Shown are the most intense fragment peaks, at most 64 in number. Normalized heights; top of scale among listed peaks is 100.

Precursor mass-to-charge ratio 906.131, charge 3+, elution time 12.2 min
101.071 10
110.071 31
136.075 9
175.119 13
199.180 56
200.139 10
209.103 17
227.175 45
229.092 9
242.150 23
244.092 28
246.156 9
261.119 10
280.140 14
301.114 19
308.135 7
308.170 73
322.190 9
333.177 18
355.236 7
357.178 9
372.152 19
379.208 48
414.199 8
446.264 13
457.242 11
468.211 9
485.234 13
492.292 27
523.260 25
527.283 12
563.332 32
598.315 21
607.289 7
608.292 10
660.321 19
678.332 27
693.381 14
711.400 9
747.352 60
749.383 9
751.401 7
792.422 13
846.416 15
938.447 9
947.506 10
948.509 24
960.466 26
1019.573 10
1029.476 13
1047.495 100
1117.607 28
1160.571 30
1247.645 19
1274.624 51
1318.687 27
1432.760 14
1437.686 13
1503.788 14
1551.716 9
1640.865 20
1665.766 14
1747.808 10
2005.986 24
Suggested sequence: LLAGDQILQVNNYNISNVSHNYAR
How sure: very high, 99%
Also possible: none in contention
Molecular formula: C118H186N36O38 | Monoisotopic mass: 2715.3729 Da | Matched intensity: 56% | Cleavages seen: 17 of 23 | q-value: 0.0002 | Measured neutral mass: 2715.371 Da | Residues whose order the peaks leave open: A3-G4, D5-Q6, L8-V10, N21-Y22
Identified fragments: 175.119 = y_1 | 246.156 = y_2 | 523.260 = y_4 | 660.321 = y_5 | 747.352 = y_6 | 846.416 = y_7 | 960.466 = y_8 | 1047.495 = y_9 | 1160.571 = y_10 | 1274.624 = y_11 | 1437.686 = y_12 | 1551.716 = y_13 | 1665.766 = y_14 | 2005.986 = y_17 | 227.175 = b_2 | 355.236 = b_4 | 598.315 = b_6 | 711.400 = b_7 | 1029.476 = y_9-H2O | 1747.808 = y_15-NH3 | 938.447 = y_16-NH3^2 | 199.180 = a_2 | 229.092 = internal NN | 242.150 = internal QI | 244.092 = internal DQ | 301.114 = internal GDQ | 357.178 = internal DQI | 372.152 = internal AGDQ | 414.199 = internal GDQI | 101.071 = imm. Q | 110.071 = imm. H | 136.075 = imm. Y

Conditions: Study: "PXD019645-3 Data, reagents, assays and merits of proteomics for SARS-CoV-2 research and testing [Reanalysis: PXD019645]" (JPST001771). Recorded for this sample: material: cells. Enzyme used for proteolysis: trypsin. Acquisition was done on Orbitrap Fusion Lumos.